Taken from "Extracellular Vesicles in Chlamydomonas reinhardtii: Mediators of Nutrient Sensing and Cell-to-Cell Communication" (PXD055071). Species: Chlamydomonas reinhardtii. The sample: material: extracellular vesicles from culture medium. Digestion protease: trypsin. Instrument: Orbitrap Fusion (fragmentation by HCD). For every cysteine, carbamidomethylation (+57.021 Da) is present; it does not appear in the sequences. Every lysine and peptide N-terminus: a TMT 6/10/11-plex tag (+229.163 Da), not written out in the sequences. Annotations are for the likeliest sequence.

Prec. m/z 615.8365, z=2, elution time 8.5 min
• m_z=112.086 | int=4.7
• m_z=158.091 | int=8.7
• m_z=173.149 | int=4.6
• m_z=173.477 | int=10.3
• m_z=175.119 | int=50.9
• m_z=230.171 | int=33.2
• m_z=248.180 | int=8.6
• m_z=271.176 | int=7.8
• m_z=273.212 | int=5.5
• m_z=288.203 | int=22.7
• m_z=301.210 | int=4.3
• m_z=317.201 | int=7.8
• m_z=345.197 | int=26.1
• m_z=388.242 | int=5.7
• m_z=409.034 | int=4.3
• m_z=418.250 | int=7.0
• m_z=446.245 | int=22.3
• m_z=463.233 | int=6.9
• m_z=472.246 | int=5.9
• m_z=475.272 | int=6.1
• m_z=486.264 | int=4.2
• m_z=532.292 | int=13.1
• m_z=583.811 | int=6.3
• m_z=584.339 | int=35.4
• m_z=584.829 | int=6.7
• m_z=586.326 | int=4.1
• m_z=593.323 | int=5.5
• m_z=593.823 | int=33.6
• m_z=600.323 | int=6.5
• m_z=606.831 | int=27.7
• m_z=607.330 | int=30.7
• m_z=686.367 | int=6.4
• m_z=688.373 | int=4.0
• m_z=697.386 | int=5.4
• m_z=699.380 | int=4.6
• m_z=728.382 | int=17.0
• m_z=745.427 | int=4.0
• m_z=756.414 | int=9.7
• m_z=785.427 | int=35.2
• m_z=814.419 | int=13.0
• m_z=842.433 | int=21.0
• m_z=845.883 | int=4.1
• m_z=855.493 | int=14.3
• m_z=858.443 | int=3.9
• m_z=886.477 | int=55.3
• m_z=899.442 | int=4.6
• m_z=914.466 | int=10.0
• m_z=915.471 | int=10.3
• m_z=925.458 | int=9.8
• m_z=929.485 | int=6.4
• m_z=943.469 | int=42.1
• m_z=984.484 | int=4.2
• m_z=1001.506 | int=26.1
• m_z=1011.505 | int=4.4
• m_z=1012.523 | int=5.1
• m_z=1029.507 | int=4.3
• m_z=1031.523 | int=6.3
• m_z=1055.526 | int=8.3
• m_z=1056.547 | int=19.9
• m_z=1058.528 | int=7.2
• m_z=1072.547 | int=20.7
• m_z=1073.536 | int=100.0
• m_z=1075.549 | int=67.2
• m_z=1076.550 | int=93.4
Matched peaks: immonium R-17 = 112.086; y1-17 = 158.091; y1 = 175.119; cleaved tag = 230.171; y2-17 = 271.176; y2 = 288.203; b1 = 317.201; b2 = 388.242; b3 = 475.272; b4 = 532.292; prec-18^2+ = 606.831; prec-17^2+ = 607.330; b6 = 686.367; y6 = 699.380; b7 = 814.419; y9 = 914.466; a8 = 915.471; b8-18 = 925.458; b8 = 943.469; b9 = 1056.547
What it could be:
#1 SASGPGQELR [0.99]
PTMs: only the fixed ones
Theoretical neutral mass: 1229.6567 Da
Error: +1.4 ppm
Share of listed intensity explained: 31%
Protein match: Uncharacterized protein (CHLRE_09g400850v5, A0A2K3DCU6)
Protein positions: 1741-1750
Taxon: Chlamydomonas reinhardtii
Order not fixed by the main ion series: P5-G6